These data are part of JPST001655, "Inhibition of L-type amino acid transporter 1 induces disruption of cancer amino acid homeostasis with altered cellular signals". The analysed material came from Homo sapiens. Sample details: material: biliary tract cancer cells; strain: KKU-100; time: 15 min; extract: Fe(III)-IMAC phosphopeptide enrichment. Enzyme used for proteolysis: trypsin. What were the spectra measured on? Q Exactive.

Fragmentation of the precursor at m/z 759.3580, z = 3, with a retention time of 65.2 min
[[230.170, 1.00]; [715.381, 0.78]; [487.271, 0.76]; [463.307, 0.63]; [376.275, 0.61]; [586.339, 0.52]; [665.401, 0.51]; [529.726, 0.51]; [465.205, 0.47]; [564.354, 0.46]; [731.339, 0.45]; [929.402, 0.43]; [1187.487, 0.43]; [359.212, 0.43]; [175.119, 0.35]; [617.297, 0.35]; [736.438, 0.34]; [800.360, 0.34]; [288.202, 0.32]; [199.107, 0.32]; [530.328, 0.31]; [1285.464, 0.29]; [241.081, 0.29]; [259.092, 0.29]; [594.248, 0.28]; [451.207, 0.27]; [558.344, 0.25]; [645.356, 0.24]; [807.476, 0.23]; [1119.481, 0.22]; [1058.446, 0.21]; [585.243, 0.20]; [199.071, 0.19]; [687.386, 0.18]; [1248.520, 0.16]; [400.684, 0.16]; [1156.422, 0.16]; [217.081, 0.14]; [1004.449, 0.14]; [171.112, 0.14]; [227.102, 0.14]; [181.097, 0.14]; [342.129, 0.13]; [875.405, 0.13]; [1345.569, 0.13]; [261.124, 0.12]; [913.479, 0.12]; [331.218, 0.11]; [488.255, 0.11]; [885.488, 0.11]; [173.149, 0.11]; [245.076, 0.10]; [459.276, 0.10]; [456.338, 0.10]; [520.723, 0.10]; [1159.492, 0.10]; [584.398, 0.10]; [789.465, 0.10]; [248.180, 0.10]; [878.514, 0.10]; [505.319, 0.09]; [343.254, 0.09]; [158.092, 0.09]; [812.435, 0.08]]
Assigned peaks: 230.170 (intact tag); 331.218 (a(1)); 359.212 (b(1)); 376.275 (y(1)); 463.307 (y(2)); 488.255 (b(2)); 564.354 (y(3)); 617.297 (b(3)); 665.401 (y(4)); 731.339 (b(4)); 736.438 (y(5)); 789.465 (y(6)-H2O); 800.360 (b(5)-H3PO4); 807.476 (y(6)); 878.514 (y(7)); 929.402 (b(6)-H3PO4); 1058.446 (b(7)-H3PO4); 1156.422 (b(7)); 1187.487 (b(8)-H3PO4); 1285.464 (b(8))
Interpretation: [+229.1629]-EEENS[+79.9663]EEELAAATTSK[+229.1629], 0.99
Modifications: a TMT 6/10/11-plex tag on the N-terminus, phosphorylation on S5 and a TMT 6/10/11-plex tag on K16 | Theoretical neutral mass: 2275.0510 Da | Precursor error: +0.5 ppm | Bond coverage: 13 of 15 | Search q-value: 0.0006 | Source protein: Myb-related protein B (MYBL2, P10244) | Protein positions: 237-252 | Taxon: Homo sapiens | Residues the ladder does not order: S5-E7